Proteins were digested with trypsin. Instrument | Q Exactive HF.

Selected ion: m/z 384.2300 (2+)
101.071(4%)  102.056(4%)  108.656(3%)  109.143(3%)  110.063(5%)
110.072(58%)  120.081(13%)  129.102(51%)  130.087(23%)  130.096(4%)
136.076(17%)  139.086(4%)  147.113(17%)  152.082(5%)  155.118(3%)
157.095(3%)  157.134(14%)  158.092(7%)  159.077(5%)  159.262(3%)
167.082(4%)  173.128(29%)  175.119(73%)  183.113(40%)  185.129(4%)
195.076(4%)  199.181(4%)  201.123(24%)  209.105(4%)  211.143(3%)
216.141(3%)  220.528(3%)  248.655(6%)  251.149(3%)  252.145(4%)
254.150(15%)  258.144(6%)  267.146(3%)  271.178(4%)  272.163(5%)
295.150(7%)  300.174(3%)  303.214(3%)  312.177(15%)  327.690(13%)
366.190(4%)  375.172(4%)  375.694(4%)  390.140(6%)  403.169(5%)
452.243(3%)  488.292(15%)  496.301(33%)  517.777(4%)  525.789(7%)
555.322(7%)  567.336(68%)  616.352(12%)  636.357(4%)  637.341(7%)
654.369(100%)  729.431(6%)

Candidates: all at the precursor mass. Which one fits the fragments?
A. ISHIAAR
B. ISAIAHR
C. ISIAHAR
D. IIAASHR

B fits best.

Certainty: very high, 99%
Fragment assignments: imm(H) = 110.072, internal AI-CO = 157.134, y1-NH3 = 158.092, internal SA = 159.077, a2 = 173.128, y1 = 175.119, b2-H2O = 183.113, internal AI = 185.129, b2 = 201.123, internal AH = 209.105, y4++ = 248.655, b3-H2O = 254.150, b3 = 272.163, y2-NH3 = 295.150, y2 = 312.177, y6++ = 327.690, y3-NH3 = 366.190, y4 = 496.301, y5 = 567.336, y6-H2O = 636.357, y6-NH3 = 637.341, y6 = 654.369